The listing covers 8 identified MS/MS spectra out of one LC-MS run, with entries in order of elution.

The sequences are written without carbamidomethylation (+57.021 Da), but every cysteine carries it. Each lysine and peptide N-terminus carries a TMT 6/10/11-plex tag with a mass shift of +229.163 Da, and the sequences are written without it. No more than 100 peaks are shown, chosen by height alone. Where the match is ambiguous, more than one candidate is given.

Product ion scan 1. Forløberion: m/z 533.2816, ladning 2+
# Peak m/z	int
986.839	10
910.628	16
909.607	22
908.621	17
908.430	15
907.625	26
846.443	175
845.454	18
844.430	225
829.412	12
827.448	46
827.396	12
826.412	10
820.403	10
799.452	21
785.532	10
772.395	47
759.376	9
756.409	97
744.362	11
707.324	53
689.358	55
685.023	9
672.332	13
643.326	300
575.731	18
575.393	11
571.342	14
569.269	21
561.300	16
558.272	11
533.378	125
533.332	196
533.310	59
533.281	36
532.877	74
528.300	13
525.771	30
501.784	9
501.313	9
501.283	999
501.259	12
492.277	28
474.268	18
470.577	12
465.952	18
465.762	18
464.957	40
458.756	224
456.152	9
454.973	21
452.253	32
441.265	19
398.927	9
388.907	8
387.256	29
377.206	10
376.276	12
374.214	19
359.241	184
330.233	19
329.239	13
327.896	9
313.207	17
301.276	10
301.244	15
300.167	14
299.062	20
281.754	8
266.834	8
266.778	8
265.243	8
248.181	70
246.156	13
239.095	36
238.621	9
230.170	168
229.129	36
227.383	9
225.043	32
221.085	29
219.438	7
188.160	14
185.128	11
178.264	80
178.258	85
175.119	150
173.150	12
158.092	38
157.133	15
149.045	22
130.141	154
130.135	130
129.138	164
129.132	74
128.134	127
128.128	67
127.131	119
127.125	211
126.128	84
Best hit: M(+15.99)QSDLAR (0.90)
Theoretical neutral mass: 1064.5487 Da
Peak annotations:
- y1, 175.119
- y2, 246.156
- y3, 359.241
- y4, 474.268
- y5, 561.300
- y6, 689.358
- b1, 377.206
- b4, 707.324
- b5, 820.403
- y1-NH3, 158.092
- y2-NH3, 229.129
- y6-NH3, 672.332
- b2-CH4SO, 441.265
- b3-CH4SO, 528.300
- b4-CH4SO, 643.326
- b5-CH4SO, 756.409
- b6-CH4SO, 827.448
- prec-CH4SO^2, 501.283
- prec^2, 533.281
- whole tag, 230.170
- reporter ion, 126.128
- reporter ion, 127.125
- reporter ion, 127.131
- reporter ion, 128.128
- reporter ion, 128.134
- reporter ion, 129.132
- reporter ion, 129.138
- reporter ion, 130.135
- reporter ion, 130.141
- prec-CH4SO^2 13C, 501.784

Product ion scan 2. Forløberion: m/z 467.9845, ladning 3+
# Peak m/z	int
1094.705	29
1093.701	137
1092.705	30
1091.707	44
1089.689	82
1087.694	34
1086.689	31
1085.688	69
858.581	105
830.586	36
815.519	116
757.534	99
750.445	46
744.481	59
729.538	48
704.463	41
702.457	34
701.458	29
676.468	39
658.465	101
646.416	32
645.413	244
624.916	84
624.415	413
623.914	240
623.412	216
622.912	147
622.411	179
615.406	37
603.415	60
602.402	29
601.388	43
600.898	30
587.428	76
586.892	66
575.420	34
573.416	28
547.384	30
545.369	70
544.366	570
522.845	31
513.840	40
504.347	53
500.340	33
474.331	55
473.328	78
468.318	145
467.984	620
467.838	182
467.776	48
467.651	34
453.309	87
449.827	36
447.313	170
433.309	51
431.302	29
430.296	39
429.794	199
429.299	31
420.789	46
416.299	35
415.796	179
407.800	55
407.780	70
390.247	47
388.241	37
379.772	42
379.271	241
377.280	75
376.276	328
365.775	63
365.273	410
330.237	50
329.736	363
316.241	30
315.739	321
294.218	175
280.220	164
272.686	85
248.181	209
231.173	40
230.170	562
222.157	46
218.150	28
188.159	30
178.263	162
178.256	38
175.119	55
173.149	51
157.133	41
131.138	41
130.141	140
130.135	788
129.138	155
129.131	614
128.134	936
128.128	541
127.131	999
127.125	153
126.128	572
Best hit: KAVTPAK (0.99)
Theoretical neutral mass: 1400.9324 Da
Peak annotations:
- y1, 376.276
- y2, 447.313
- y3, 544.366
- y3^2, 272.686
- y4, 645.413
- y5, 744.481
- y6, 815.519
- b1, 587.428
- b1^2, 294.218
- b2, 658.465
- b2^2, 329.736
- b3, 757.534
- b3^2, 379.271
- b4, 858.581
- b4^2, 429.794
- b6^2, 513.840
- b4-H2O^2, 420.789
- a3, 729.538
- a4, 830.586
- prec^3, 467.984
- whole tag, 230.170
- reporter ion, 126.128
- reporter ion, 127.125
- reporter ion, 127.131
- reporter ion, 128.128
- reporter ion, 128.134
- reporter ion, 129.131
- reporter ion, 129.138
- reporter ion, 130.135
- reporter ion, 130.141
- reporter ion, 131.138
- whole tag 13C, 231.173
- b2^2 13C, 330.237
- y1 13C, 377.280
- b3^2 13C, 379.772
- b4^2 13C, 430.296
- prec^3 13C, 468.318
- y3 13C, 545.369
- y4 13C, 646.416

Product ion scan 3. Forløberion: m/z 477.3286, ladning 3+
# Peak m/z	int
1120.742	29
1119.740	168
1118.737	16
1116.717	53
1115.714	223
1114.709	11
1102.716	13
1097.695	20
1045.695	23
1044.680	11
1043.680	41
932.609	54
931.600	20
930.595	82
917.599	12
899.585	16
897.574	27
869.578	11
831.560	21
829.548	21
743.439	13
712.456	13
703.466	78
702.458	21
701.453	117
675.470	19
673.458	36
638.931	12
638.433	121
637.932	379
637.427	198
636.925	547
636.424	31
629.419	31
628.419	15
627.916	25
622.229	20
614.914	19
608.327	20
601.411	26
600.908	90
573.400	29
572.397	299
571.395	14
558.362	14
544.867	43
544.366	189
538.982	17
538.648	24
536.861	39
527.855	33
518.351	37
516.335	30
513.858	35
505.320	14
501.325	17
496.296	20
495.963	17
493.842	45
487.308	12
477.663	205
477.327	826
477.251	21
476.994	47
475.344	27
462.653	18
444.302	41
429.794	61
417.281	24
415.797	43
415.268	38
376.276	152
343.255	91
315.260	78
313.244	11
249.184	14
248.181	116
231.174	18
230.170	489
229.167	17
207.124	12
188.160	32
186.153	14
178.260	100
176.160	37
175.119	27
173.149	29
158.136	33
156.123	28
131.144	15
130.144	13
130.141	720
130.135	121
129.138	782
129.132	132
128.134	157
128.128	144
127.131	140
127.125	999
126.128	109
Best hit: ITGKPVK (0.99)
Theoretical neutral mass: 1428.9637 Da
Peak annotations:
- y1, 376.276
- y2, 475.344
- y3, 572.397
- y5^2, 493.842
- y6^2, 544.366
- b1, 343.255
- b2, 444.302
- b3, 501.325
- b4^2, 429.794
- b6^2, 527.855
- a1, 315.260
- prec^3, 477.327
- internal-TGK, 516.335
- whole tag, 230.170
- reporter ion, 126.128
- reporter ion, 127.125
- reporter ion, 127.131
- reporter ion, 128.128
- reporter ion, 128.134
- reporter ion, 129.132
- reporter ion, 129.138
- reporter ion, 130.135
- reporter ion, 130.141
- reporter ion, 130.144
- reporter ion, 131.144
- whole tag 13C, 231.174
- prec^3 13C, 477.663
- y6^2 13C, 544.867
- y3 13C, 573.400

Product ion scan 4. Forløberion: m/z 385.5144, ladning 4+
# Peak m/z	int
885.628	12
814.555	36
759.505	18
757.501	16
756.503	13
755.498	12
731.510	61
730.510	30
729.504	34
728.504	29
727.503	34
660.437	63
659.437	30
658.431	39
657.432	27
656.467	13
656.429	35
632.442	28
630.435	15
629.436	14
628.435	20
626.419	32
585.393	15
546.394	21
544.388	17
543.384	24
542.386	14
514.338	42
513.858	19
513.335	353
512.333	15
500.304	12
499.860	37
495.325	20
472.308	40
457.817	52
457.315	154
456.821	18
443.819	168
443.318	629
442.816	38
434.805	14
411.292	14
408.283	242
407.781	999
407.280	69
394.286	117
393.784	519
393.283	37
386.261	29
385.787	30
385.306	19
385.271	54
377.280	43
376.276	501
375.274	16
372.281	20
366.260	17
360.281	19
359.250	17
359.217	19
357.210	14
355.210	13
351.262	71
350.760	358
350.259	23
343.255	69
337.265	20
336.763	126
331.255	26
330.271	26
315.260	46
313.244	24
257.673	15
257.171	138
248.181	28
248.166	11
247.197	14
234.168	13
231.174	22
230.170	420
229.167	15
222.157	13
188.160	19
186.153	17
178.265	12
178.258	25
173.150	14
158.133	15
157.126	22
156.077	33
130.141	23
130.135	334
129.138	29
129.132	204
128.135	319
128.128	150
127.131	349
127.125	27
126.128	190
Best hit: LKNVIHK (0.99)
Theoretical neutral mass: 1538.0277 Da
Protein: Eukaryotic translation initiation factor 3 subunit B (Eif3b, A0A3L7HQ14)
Peak annotations:
- y1, 376.276
- y2, 513.335
- y2^2, 257.171
- y3, 626.419
- b1, 343.255
- b2^2, 350.760
- b3, 814.555
- b3^2, 407.781
- b4^2, 457.315
- b5^2, 513.858
- y1-NH3, 359.250
- y2-H2O, 495.325
- a1, 315.260
- internal-KN, 472.308
- whole tag, 230.170
- reporter ion, 126.128
- reporter ion, 127.125
- reporter ion, 127.131
- reporter ion, 128.128
- reporter ion, 128.135
- reporter ion, 129.132
- reporter ion, 129.138
- reporter ion, 130.135
- reporter ion, 130.141
- whole tag 13C, 231.174
- y2^2 13C, 257.673
- b2^2 13C, 351.262
- y1 13C, 377.280
- b3^2 13C, 408.283
- b4^2 13C, 457.817
- y2 13C, 514.338

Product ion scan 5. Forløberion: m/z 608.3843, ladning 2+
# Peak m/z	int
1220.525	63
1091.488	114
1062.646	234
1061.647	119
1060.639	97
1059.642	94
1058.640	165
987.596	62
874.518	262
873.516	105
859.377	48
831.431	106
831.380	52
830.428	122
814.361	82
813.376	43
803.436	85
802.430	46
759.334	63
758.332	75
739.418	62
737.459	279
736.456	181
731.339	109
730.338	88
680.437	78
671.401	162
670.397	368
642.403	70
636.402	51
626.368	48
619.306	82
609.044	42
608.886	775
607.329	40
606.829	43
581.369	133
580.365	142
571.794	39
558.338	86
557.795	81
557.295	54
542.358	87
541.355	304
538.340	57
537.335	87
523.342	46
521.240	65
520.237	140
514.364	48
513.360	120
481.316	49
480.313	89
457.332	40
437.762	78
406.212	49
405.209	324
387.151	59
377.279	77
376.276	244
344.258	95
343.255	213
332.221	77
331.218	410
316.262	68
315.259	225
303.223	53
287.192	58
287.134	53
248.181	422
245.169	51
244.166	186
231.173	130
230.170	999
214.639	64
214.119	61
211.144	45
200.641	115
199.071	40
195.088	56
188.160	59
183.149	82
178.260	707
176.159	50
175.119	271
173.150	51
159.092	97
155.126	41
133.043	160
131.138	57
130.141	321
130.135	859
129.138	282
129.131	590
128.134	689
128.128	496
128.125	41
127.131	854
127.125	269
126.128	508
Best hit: IHGVGFK (0.90)
Theoretical neutral mass: 1214.7541 Da
Peak annotations:
- y1, 376.276
- y2, 523.342
- y3, 580.365
- y5, 736.456
- y6, 873.516
- b1, 343.255
- b2, 480.313
- b3, 537.335
- b4, 636.402
- a1, 315.259
- whole tag, 230.170
- reporter ion, 126.128
- reporter ion, 127.125
- reporter ion, 127.131
- reporter ion, 128.125
- reporter ion, 128.128
- reporter ion, 128.134
- reporter ion, 129.131
- reporter ion, 129.138
- reporter ion, 130.135
- reporter ion, 130.141
- reporter ion, 131.138
- whole tag 13C, 231.173
- a1 13C, 316.262
- b1 13C, 344.258
- y1 13C, 377.279
- b2 13C, 481.316
- b3 13C, 538.340

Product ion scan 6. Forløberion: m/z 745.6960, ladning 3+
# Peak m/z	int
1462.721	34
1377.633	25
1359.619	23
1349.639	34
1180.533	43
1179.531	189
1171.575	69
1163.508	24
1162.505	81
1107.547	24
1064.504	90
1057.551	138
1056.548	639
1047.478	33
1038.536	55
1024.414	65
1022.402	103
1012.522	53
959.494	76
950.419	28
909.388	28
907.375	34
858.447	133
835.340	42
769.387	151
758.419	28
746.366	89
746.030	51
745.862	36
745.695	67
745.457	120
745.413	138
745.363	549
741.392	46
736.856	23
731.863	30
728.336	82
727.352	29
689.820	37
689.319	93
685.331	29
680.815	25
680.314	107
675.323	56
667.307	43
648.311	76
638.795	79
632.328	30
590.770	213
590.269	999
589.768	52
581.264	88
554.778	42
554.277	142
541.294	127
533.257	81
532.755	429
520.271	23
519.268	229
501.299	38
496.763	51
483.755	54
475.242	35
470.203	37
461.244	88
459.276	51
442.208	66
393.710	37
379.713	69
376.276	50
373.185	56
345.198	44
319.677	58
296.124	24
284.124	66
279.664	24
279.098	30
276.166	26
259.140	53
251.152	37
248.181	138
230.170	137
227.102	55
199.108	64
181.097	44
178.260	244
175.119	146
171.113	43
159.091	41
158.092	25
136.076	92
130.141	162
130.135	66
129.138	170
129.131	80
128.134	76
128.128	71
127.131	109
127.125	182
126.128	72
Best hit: DRGPMYDDPTLPEGWTR (0.99)
Theoretical neutral mass: 2234.0629 Da
Peak annotations:
- y1, 175.119
- y2, 276.166
- y4, 519.268
- y5, 648.311
- y6^2, 373.185
- y7, 858.447
- y8, 959.494
- y9, 1056.548
- y10, 1171.575
- b1, 345.198
- b2, 501.299
- b2^2, 251.152
- b3^2, 279.664
- b5^2, 393.710
- b6^2, 475.242
- b7, 1064.504
- b7^2, 532.755
- b8, 1179.531
- b8^2, 590.269
- b9^2, 638.795
- b10, 1377.633
- b10^2, 689.319
- y1-NH3, 158.092
- y2-NH3, 259.140
- y6-H2O, 727.352
- y6-NH3, 728.336
- y9-H2O, 1038.536
- b3-NH3, 541.294
- b4-NH3^2, 319.677
- b5-NH3, 769.387
- b7-NH3, 1047.478
- b8-NH3, 1162.505
- b8-H2O^2, 581.264
- b10-H2O, 1359.619
- b10-H2O^2, 680.314
- b11-H2O^2, 736.856
- a10, 1349.639
- prec^3, 745.695
- internal-PT-CO, 171.113
- internal-PT-H2O, 181.097
- internal-PT, 199.108
- internal-PE, 227.102
- internal-YD, 279.098
- internal-PEG, 284.124
- internal-PEGW, 470.203
- imm Y, 136.076
- imm W, 159.091
- whole tag, 230.170
- reporter ion, 126.128
- reporter ion, 127.125
- reporter ion, 127.131
- reporter ion, 128.128
- reporter ion, 128.134
- reporter ion, 129.131
- reporter ion, 129.138
- reporter ion, 130.135
- reporter ion, 130.141
- y4 13C, 520.271
- b7^2 13C, 533.257
- b8^2 13C, 590.770
- b10-H2O^2 13C, 680.815
- b10^2 13C, 689.820
- prec^3 13C, 746.030
- prec^3 13C2, 746.366
- y9 13C, 1057.551
- b8-NH3 13C, 1163.508
- b8 13C, 1180.533

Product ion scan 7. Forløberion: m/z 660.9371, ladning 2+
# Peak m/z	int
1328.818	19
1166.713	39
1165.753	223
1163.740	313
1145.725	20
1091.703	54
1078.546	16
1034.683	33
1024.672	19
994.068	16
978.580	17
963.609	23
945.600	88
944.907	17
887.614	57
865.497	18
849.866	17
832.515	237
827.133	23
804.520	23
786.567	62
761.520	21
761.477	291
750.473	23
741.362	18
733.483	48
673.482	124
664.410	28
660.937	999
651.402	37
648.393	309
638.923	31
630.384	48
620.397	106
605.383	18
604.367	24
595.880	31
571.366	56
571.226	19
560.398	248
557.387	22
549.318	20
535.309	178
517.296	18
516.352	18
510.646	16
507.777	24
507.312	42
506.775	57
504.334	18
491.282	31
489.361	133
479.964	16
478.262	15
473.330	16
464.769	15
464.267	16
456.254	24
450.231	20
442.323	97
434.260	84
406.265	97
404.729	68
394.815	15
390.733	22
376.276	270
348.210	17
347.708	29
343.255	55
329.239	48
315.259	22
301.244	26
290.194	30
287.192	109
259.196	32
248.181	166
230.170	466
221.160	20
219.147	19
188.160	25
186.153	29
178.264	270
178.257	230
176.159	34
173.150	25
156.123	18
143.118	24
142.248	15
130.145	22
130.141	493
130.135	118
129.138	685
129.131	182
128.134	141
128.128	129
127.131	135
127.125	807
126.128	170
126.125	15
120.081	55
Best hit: GFTLIALK (0.99)
Theoretical neutral mass: 1319.8583 Da
Protein: Spondin-1 (Spon1, A0A8C2MVB0)
Peak annotations:
- y1, 376.276
- y2, 489.361
- y3, 560.398
- y4, 673.482
- y5, 786.567
- y6, 887.614
- y7, 1034.683
- b1, 287.192
- b2, 434.260
- b3, 535.309
- b4, 648.393
- b5, 761.477
- b6, 832.515
- b7, 945.600
- b3-H2O, 517.296
- b4-H2O, 630.384
- a1, 259.196
- a2, 406.265
- a3, 507.312
- a4, 620.397
- a5, 733.483
- a6, 804.520
- prec^2, 660.937
- imm F, 120.081
- whole tag, 230.170
- reporter ion, 126.125
- reporter ion, 126.128
- reporter ion, 127.125
- reporter ion, 127.131
- reporter ion, 128.128
- reporter ion, 128.134
- reporter ion, 129.131
- reporter ion, 129.138
- reporter ion, 130.135
- reporter ion, 130.141
- reporter ion, 130.145

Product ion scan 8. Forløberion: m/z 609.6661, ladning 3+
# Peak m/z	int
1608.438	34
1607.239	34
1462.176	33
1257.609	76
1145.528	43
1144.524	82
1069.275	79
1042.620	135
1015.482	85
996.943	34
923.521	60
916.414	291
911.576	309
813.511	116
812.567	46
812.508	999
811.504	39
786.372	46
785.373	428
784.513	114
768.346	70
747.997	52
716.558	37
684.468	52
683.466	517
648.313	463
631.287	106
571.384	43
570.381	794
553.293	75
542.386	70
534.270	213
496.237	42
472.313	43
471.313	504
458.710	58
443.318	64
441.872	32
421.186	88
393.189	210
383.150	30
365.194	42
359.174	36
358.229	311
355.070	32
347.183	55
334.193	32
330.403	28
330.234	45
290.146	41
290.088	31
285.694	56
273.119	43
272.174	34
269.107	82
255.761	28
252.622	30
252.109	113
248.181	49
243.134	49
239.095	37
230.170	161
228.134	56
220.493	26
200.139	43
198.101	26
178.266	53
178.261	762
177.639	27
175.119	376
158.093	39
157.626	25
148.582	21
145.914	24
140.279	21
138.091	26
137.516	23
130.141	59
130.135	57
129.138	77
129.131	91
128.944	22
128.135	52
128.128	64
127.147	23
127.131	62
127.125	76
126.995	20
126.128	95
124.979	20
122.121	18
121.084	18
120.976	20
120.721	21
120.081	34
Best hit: QLVLEVMHNLMDR (0.99)
Theoretical neutral mass: 1825.9746 Da
Protein: Protein EFR3 homolog A (LOC103158858, A0A9J7K9S2)
Peak annotations:
- y1, 175.119
- y2, 290.146
- y3, 421.186
- y4, 534.270
- y5, 648.313
- y6, 785.373
- y6^2, 393.189
- y7, 916.414
- y7^2, 458.710
- y8, 1015.482
- y9, 1144.524
- y10, 1257.609
- b1, 358.229
- b2, 471.313
- b3, 570.381
- b4, 683.466
- b5, 812.508
- b6, 911.576
- b7, 1042.620
- y1-NH3, 158.093
- y2-NH3, 273.119
- y5-NH3, 631.287
- y6-NH3, 768.346
- a1, 330.234
- a2, 443.318
- a3, 542.386
- a5, 784.513
- internal-NL-CO, 200.139
- internal-NL, 228.134
- internal-LE, 243.134
- internal-HN, 252.109
- internal-MH, 269.107
- internal-NLM, 359.174
- internal-HNL, 365.194
- internal-MHN, 383.150
- internal-MHNL, 496.237
- whole tag, 230.170
- reporter ion, 126.128
- reporter ion, 127.125
- reporter ion, 127.131
- reporter ion, 128.128
- reporter ion, 128.135
- reporter ion, 129.131
- reporter ion, 129.138
- reporter ion, 130.135
- reporter ion, 130.141
- b2 13C, 472.313
- b3 13C, 571.384
- b4 13C, 684.468
- y6 13C, 786.372
- b5 13C, 813.511
- y9 13C, 1145.528

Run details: The material is from Cricetulus griseus. The study compares the proteomes of antibody-producing Chinese hamster lung (CHL-YN) cells, antibody-producing CHO-K1 cells and Chinese hamster lung tissue. The aim is to find which features of the fast-growing CHL-YN host come from the tissue and which are unique to the cell line. Biological triplicates of each group were TMT10plex-labelled, pooled and fractionated into 24 fractions, so each run holds all groups. Conditions of this sample: tmt channels: CHO-K1-IgG cells, CHL-YN-IgG cells, lung tissue (triplicates); fraction: 23. The proteins underwent trypsin digestion. MS/MS on Orbitrap Fusion Lumos, fragmentation by HCD.